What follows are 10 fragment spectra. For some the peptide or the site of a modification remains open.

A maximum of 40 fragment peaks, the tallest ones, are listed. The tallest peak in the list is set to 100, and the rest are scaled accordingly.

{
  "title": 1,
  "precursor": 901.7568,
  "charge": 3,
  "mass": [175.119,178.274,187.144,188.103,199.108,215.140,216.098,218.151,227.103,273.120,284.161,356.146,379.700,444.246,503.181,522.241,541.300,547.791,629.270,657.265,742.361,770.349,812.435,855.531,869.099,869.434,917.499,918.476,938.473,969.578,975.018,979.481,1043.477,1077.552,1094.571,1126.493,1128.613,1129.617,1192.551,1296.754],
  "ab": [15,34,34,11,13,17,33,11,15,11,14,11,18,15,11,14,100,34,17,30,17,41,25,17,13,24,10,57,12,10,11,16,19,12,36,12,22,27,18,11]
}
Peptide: not identified

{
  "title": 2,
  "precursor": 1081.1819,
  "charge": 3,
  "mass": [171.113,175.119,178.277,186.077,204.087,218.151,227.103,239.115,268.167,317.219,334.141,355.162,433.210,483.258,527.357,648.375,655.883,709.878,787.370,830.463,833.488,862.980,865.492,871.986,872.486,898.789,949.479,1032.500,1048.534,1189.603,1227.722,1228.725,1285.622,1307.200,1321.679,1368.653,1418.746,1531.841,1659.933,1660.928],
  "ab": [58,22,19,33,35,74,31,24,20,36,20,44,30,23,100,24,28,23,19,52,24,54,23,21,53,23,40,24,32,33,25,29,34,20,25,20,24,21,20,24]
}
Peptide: no reliable match

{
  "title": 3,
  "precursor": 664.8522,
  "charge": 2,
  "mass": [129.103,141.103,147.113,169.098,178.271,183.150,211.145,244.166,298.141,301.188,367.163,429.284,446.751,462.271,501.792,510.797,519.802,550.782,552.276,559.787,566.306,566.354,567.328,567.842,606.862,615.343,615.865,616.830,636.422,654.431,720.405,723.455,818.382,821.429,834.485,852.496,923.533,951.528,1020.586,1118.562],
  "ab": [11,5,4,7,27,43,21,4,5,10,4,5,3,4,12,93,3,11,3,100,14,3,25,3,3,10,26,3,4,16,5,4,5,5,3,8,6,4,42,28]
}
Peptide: none found

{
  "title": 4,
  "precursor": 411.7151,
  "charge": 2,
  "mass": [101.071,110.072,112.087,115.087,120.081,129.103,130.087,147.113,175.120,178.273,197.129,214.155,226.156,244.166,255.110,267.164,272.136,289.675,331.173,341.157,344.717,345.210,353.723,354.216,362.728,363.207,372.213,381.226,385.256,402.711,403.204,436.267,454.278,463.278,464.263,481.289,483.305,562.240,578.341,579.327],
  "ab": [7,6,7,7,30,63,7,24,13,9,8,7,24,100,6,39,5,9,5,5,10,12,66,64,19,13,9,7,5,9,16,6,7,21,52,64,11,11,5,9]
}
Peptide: none found

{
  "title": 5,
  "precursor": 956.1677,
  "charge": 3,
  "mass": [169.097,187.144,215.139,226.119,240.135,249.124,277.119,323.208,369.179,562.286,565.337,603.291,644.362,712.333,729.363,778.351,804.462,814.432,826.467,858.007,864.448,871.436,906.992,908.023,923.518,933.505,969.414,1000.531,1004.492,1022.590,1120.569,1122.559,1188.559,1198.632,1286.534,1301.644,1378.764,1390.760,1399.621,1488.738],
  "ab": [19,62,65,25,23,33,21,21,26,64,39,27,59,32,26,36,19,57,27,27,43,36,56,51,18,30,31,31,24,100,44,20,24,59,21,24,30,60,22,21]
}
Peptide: none found

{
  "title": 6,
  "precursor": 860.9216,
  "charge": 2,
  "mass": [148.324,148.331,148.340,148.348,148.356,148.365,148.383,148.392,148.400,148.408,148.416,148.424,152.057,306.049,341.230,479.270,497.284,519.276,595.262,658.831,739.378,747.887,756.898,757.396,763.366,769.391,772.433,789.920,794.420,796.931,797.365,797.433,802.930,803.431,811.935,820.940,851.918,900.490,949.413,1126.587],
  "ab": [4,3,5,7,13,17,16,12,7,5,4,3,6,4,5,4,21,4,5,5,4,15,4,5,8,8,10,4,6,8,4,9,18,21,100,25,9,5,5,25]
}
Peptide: unassigned

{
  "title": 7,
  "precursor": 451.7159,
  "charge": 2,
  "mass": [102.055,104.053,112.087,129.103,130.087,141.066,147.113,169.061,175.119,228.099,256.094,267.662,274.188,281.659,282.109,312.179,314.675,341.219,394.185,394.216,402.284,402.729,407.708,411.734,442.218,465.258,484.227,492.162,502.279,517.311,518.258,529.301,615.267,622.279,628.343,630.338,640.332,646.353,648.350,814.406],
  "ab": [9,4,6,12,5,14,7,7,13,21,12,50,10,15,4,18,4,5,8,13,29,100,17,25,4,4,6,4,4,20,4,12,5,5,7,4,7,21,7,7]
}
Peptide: no peptide assigned

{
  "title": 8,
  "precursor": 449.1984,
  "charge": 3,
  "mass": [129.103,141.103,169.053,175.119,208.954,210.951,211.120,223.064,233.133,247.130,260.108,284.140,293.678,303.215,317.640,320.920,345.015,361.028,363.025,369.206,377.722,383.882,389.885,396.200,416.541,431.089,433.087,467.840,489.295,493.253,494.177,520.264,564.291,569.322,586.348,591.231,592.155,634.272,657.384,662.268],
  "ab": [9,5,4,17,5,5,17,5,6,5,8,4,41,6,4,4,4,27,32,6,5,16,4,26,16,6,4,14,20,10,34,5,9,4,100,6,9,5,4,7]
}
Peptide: S(+79.97)RTS(+79.97)PAPWKR
Certainty: 70%
Could also be: SRT(+79.97)S(+79.97)PAPWKR 15%; S(+79.97)RT(+79.97)SPAPWKR 10%
The peaks do not settle the modification site.
Fragment annotation for the leading candidate: y1 175.119, y2 303.215, y3 489.295, y4 586.348, y4²⁺ 293.678, y5 657.384, y6²⁺ 377.722, b4 592.155, y4-NH3 569.322, y6-NH3²⁺ 369.206, b4-H3PO4 494.177, b5-H3PO4 591.231, b6-H3PO4 662.268, p-H3PO4³⁺ 416.541, PW internal 284.140

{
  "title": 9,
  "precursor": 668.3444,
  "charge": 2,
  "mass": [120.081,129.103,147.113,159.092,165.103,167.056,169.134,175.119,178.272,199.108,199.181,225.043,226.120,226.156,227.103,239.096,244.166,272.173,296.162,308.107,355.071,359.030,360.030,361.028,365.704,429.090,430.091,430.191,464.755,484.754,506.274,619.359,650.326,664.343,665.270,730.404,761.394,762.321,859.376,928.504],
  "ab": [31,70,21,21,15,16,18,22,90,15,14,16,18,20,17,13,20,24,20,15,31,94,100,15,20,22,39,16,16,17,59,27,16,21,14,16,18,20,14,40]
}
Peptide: no confident match

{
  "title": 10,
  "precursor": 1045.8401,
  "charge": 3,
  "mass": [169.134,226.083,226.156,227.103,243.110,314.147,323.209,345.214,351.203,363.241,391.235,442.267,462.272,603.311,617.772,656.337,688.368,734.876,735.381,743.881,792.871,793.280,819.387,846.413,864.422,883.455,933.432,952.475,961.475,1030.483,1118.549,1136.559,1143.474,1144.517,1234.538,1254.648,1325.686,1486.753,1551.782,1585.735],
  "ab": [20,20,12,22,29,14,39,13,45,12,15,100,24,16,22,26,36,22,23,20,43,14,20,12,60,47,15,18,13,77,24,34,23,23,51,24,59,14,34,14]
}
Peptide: no reliable match

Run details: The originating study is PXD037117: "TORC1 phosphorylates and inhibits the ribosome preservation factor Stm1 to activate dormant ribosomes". The study covers Saccharomyces cerevisiae and Homo sapiens. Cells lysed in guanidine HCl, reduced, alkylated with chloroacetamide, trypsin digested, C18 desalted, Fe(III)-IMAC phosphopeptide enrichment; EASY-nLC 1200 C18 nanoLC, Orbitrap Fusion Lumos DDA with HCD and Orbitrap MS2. Instrument for these spectra: Orbitrap Fusion Lumos.